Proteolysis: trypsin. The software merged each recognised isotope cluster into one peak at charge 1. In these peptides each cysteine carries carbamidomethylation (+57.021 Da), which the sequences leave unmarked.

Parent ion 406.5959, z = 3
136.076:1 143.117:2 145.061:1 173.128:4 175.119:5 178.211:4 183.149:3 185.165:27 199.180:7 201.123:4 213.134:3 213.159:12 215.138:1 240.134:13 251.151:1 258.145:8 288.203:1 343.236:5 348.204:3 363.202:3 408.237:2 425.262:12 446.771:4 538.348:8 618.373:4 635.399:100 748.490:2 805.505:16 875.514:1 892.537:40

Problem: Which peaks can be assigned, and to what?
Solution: internal SG 145.061 | internal IS-CO 173.128 | y1 175.119 | a2 185.165 | internal IS 201.123 | y3²⁺ 213.134 | b2 213.159 | internal ISG-H2O 240.134 | internal LH 251.151 | internal ISG 258.145 | y2 288.203 | internal PLH 348.204 | y3-NH3 408.237 | y3 425.262 | y8²⁺ 446.771 | y4 538.348 | y5-NH3 618.373 | y5 635.399 | y6 748.490 | y7 805.505 | y8-NH3 875.514 | y8 892.537

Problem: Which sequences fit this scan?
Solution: {"VLISGLPLHIR": 0.99}

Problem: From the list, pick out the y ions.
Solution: y1, y2, y3, y4, y5, y6, y7 and y8.

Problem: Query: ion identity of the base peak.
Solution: m/z 635.399 = y5; the last 5 residues (PLHIR), charge 1+.

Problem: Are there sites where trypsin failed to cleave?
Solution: It has none.

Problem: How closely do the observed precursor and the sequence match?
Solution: Error +0.2 ppm vs. calculated m/z 406.5958.